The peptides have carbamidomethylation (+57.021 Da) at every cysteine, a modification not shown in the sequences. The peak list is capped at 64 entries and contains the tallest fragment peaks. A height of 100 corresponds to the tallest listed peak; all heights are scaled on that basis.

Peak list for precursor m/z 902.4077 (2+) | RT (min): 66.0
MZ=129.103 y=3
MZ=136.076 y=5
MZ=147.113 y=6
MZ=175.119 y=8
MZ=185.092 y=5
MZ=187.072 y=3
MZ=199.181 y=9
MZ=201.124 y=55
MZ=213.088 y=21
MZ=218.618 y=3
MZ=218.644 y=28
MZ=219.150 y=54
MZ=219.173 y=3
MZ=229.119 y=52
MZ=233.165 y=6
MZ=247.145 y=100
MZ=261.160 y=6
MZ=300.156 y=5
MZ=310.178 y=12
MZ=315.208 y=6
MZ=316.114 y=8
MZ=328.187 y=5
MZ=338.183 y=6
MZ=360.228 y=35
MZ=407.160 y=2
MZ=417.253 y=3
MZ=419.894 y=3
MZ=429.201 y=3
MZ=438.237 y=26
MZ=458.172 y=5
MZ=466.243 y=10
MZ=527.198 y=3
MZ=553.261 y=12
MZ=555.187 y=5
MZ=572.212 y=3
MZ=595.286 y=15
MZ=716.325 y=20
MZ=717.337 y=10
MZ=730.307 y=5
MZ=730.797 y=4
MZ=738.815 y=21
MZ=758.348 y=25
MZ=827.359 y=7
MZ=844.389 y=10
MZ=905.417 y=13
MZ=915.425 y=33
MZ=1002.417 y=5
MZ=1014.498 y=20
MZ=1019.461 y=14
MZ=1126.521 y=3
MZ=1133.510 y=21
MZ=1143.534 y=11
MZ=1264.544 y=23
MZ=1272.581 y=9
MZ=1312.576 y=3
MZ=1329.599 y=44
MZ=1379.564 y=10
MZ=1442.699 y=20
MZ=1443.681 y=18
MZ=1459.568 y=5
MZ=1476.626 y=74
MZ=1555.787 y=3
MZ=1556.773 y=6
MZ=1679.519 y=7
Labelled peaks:
- 175.119: y1 +R
- 338.183: y2 +Y
- 466.243: y3 +Q
- 595.286: y4 +E
- 758.348: y5 +Y
- 905.417: y6 +F
- 1019.461: y7 +N
- 1133.510: y8 +N
- 1264.544: y9 +M
- 1379.564: y10 +D
- 1476.626: y11 +P
- 738.815: y11++
- 229.119: b2 +DL
- 328.187: b3 +V
- 730.307: y11-NH3++
- 310.178: b3-H2O
- 201.124: a2
- 458.172: internal PDMN
- 572.212: internal PDMNN
- 136.076: imm(Y)
Assignment: DLVPDMNNFYEQYR, probability 99%
Chemical formula: C80H114N20O26S; Calculated monoisotopic mass: 1802.7934 Da; Share of listed intensity explained: 39%; Bonds covered: 12 of 13; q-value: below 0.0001; Protein match: Succinate dehydrogenase [ubiquinone] iron-sulfur subunit, mitochondrial (SdhB, P21914); Protein positions: 145-158; Organism: Drosophila melanogaster; Residues whose order the peaks leave open: D1-L2

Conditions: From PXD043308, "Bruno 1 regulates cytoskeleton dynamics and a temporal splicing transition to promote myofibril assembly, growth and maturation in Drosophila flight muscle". Sampled organism(s): Drosophila melanogaster. Experimental condition: material: flight muscle. Digestion protease: trypsin. Spectra from Q Exactive HF, fragmentation method HCD.